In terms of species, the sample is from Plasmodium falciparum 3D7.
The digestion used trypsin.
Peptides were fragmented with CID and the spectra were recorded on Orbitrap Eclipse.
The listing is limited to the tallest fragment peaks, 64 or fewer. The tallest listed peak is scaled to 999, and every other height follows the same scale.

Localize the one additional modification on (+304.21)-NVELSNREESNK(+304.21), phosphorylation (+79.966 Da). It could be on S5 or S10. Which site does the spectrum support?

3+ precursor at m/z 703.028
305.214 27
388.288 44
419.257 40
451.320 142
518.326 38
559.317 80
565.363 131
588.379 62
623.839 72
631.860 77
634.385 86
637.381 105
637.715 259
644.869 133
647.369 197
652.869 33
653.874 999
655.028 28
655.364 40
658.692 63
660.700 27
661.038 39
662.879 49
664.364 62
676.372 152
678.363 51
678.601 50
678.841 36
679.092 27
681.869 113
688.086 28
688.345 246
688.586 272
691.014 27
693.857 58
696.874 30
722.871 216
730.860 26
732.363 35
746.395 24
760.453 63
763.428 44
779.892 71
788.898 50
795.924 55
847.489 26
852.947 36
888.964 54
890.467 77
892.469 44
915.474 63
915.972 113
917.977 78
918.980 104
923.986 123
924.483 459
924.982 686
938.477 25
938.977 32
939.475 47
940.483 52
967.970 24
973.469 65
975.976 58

b7^2 at 559.317, b8^2 at 623.839 and y3 at 732.363 will fit S10 but will not fit S5. Modified at S10: (+304.21)-NVELSNREES(+79.97)NK(+304.21).

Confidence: 99%
Ions assigned:
305.214 → tag ion
419.257 → b1
451.320 → y1
518.326 → b2
559.317 → b7^2
565.363 → y2
623.839 → b8^2
634.385 → y3-H3PO4
647.369 → b3
681.869 → y9-H3PO4^2
722.871 → b10-H3PO4^2
730.860 → y9^2
732.363 → y3
746.395 → y10-H3PO4^2
760.453 → b4
763.428 → y4-H3PO4
779.892 → b11-H3PO4^2
795.924 → y11-H3PO4^2
847.489 → b5
892.469 → y5-H3PO4